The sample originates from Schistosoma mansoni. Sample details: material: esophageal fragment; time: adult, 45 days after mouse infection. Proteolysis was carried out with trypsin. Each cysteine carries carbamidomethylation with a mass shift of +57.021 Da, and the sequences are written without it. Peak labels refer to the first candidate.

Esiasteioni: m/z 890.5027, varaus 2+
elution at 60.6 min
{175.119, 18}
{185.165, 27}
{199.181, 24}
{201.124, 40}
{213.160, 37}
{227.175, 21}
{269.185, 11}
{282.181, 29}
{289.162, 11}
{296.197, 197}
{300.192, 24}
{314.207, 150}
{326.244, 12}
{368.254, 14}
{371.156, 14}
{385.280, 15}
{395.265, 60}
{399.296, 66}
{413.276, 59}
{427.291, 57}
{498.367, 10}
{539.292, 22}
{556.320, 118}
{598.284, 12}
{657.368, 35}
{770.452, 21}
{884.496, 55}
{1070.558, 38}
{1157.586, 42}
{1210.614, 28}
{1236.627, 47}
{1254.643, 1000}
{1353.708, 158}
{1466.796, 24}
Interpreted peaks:
y1: 175.119
int. IV-CO: 185.165
int. LI-CO: 199.181
b2: 201.124
int. IV: 213.160
int. LI: 227.175
y2: 289.162
b3-H2O: 296.197
b3: 314.207
int. LIV: 326.244
int. PSGE: 371.156
a4: 399.296
int. SLIV: 413.276
b4: 427.291
y5-NH3: 539.292
y5: 556.320
int. PSGENL: 598.284
y6: 657.368
y7: 770.452
y8: 884.496
y10: 1070.558
y11: 1157.586
y12-H2O: 1236.627
y12: 1254.643
y13: 1353.708
y14: 1466.796
Best candidate: LSLIVPSGENLTPGINR
How sure: 0.99
Alternative assignments: none
Modifications: none | Molecular formula: C78H134N22O25 | Theoretical neutral mass: 1778.9890 Da | Precursor mass error: +1.0 ppm | Share of listed intensity explained: 92% | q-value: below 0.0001 | Residues the ladder does not order: L1-S2, G8-E9, P13-I15